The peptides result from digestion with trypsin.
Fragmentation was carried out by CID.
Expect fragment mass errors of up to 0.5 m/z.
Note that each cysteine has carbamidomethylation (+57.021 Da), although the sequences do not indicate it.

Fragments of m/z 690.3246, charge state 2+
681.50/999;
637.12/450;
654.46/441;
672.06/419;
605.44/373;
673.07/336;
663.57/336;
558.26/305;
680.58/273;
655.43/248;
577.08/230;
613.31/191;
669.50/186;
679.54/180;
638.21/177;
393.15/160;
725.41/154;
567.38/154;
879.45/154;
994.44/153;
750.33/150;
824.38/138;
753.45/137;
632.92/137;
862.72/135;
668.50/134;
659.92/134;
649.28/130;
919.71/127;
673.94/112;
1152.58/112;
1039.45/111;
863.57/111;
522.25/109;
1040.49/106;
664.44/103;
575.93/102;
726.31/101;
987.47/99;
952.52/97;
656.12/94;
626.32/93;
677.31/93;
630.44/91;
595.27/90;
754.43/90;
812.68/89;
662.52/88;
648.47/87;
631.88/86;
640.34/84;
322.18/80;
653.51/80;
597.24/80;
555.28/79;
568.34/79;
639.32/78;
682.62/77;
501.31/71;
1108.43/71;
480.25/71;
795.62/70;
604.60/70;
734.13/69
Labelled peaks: 322.18 [y2+], 393.15 [y3+], 522.25 [y4+], 637.12 [y5+], 750.33 [y6+], 879.45 [y7+], 994.44 [y8+], 1108.43 [y9+], 605.44 [y10++], 501.31 [b5+], 987.47 [b9+], 681.50 [p-H2O++], 638.21 [y5+ isotope]
Leading candidate: GLTNDEIDEAFR
Probability correct: 99%
Precursor mass error: -1.3 ppm
Explained intensity: 30%
Bonds covered: 9 of 11
Residues whose order the peaks leave open: G1-L2, F11-R12